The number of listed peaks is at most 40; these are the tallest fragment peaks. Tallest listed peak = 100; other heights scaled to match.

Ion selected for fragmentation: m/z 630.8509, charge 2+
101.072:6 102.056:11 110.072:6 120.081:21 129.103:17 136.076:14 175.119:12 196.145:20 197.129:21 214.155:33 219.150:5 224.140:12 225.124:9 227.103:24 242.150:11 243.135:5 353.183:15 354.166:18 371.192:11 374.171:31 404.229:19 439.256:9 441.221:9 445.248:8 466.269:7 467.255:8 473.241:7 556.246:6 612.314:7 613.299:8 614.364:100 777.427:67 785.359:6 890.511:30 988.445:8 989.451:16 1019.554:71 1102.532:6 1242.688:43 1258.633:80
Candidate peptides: {"QIEIYPIAGTR": 0.99}
Calculated mass: 1259.6874 Da
Bond coverage: 6 of 10
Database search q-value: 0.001
Observed mass: 1259.687 Da
Residues the ladder does not order: Q1-I2, P6-I7, A8-T10
Explained peaks: 101.072 = a1 | 102.056 = imm. E | 136.076 = imm. Y | 175.119 = y1 | 214.155 = a2 | 224.140 = b2-H2O | 225.124 = b2-NH3 | 242.150 = b2 | 243.135 = IE internal | 353.183 = b3-H2O | 354.166 = b3-NH3 | 371.192 = b3 | 404.229 = y4 | 445.248 = YPIA internal | 466.269 = b4-H2O | 467.255 = b4-NH3 | 614.364 = y6 | 777.427 = y7 | 890.511 = y8 | 1019.554 = y9

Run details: Source organism: Enterobacter cloacae. Sample conditions: strain: ATCC 23355; material: cell lysate; extract: streptavidin enrichment of click-labelled proteins. Protease for the digest: trypsin. The mass spectrometer used for acquisition was Q Exactive Plus. Charge deconvolution was applied to those fragments whose charge was readable.